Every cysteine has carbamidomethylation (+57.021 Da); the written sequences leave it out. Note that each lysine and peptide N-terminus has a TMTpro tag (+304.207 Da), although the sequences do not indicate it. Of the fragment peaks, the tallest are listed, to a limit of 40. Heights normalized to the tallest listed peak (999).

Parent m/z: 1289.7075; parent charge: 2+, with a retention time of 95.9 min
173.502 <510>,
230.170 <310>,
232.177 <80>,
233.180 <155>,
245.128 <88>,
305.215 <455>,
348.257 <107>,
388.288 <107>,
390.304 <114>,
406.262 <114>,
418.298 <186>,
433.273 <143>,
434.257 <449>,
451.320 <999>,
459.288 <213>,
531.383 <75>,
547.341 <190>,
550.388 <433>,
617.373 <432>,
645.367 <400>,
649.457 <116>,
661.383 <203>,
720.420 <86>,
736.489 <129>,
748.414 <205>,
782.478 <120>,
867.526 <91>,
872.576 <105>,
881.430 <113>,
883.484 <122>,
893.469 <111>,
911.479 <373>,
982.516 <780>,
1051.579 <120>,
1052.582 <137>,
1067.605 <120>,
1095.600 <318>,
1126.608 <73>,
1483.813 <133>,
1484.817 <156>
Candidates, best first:
* ELNSYAIPFLGSDMSVVK, high
Molecular formula: C105[13C]14H190N22[15N]4O34S; Calculated mass: 2577.4010 Da; Precursor mass error: -0.2 ppm; Matched intensity: 65%; Bond coverage: 13 of 17; Organism: Rattus norvegicus; Measured neutral mass: 2577.400 Da; Residues whose order the peaks leave open: P8-L10, G11-D13
Annotated peaks: [(451.320, "y1+"), (550.388, "y2+"), (649.457, "y3+"), (736.489, "y4+"), (867.526, "y5+"), (1126.608, "y8+"), (1483.813, "y11+"), (434.257, "b1+"), (547.341, "b2+"), (661.383, "b3+"), (748.414, "b4+"), (911.479, "b5+"), (982.516, "b6+"), (1095.600, "b7+"), (1051.579, "y7-H2O+"), (893.469, "b5-H2O+"), (406.262, "a1+"), (720.420, "a4+"), (883.484, "a5+"), (1067.605, "a7+"), (245.128, "int(PF)"), (305.215, "tag ion"), (1052.582, "y7-H2O+ M+1"), (1484.817, "y11+ M+1")]

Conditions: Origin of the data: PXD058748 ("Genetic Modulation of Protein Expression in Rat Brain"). The biological material was derived from Rattus norvegicus. Recorded for this sample: material: whole brain. Cleavage enzyme: trypsin. The measurements used Orbitrap Fusion as the mass spectrometer and HCD for fragmentation.